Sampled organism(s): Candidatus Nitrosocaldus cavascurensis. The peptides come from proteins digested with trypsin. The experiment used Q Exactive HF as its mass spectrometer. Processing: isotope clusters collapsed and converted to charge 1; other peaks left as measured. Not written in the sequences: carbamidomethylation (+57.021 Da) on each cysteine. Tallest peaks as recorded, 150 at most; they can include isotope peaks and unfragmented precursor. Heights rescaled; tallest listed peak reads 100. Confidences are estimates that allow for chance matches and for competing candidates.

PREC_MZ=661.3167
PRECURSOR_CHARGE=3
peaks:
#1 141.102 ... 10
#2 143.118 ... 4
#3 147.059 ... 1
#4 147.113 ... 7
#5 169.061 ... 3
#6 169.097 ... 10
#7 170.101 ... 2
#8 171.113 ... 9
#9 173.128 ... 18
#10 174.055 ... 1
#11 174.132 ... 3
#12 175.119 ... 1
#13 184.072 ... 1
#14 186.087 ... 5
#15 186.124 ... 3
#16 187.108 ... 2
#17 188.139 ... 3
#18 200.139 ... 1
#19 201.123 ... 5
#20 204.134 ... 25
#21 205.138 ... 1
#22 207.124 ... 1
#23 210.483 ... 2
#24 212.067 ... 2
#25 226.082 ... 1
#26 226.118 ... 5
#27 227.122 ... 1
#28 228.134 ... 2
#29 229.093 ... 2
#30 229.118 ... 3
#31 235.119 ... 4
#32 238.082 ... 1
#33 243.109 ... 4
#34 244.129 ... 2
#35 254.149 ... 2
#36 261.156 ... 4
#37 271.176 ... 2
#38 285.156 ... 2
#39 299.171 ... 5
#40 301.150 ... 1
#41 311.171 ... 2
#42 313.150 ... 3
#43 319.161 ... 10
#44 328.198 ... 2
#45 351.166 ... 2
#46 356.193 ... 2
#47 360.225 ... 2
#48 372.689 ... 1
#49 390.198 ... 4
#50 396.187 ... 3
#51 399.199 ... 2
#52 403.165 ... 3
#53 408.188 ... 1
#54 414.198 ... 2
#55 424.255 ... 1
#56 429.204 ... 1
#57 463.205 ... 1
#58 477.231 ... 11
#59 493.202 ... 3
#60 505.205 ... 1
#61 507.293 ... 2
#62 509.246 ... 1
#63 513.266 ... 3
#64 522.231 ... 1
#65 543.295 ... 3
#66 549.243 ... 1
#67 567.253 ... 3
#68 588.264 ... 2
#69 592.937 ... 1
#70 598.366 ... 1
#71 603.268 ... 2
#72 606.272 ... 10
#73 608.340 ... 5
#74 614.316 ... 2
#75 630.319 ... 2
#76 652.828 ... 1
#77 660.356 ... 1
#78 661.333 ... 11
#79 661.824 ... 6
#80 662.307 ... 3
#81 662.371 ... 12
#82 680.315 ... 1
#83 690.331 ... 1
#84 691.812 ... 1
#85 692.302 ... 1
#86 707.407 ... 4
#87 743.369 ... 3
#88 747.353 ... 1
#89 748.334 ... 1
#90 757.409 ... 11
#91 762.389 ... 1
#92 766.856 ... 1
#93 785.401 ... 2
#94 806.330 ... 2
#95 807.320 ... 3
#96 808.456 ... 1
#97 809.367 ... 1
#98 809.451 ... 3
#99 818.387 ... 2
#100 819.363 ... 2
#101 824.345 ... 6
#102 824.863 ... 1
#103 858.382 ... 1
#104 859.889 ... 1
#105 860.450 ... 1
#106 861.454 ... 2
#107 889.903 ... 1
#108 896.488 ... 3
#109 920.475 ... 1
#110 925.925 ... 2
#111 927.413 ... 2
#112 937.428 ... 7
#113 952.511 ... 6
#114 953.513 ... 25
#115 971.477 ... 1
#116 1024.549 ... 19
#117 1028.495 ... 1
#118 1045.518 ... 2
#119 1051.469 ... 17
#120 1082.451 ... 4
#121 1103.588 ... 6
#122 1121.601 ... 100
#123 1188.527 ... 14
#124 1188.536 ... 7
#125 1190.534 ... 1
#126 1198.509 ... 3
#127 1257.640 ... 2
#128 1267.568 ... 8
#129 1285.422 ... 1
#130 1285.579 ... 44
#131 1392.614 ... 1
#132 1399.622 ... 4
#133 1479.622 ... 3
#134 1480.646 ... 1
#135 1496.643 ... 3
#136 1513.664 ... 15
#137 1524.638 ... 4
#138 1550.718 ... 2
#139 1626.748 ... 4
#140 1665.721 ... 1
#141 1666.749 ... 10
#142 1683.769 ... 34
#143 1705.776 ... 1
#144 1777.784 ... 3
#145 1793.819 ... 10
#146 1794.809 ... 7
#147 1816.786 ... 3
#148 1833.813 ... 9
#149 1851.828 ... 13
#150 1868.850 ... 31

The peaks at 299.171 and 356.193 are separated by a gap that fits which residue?
The residue matching the gap of 57.022 is glycine (G), residue mass 57.021.

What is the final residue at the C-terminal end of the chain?
Lysine, symbol K.

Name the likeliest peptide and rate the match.
1. IGQGLNNPHNLW[Dioxidation]ESADGK [90%]

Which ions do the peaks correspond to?
a2: 143.118
y1: 147.113
b2: 171.113
int. GQ: 186.087
y2-H2O: 186.124
y2-NH3: 187.108
int. LN-CO: 200.139
y2: 204.134
y2 13C: 205.138
int. PH-CO: 207.124
int. LN: 228.134
int. NN: 229.093
int. PH: 235.119
int. GQG: 243.109
a3: 271.176
int. GLN: 285.156
b3: 299.171
y3-H2O: 301.150
y3: 319.161
a4: 328.198
b4: 356.193
y4: 390.198
int. GLNN: 399.199
int. NNPH: 463.205
y5: 477.231
y6-H2O: 588.264
y6: 606.272
int. PHNLW[Dioxidation]: 680.315
y13-H2O^2: 748.334
y7-H2O: 806.330
y7-NH3: 807.320
y7: 824.345
b16^2: 889.903
y17-H2O^2: 925.925
y8: 937.428
b10-NH3: 1028.495
b10: 1045.518
y9: 1051.469
y10: 1188.527
y11-H2O: 1267.568
y11: 1285.579
y12: 1399.622
y13-NH3: 1496.643
y13: 1513.664
y14: 1626.748
y15-NH3: 1666.749
y15: 1683.769
y16-H2O: 1793.819
y16-H2O 13C: 1794.809
y17-NH3: 1851.828
y17: 1868.850

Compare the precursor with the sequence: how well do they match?
Error -0.4 ppm vs. calculated m/z 661.3169.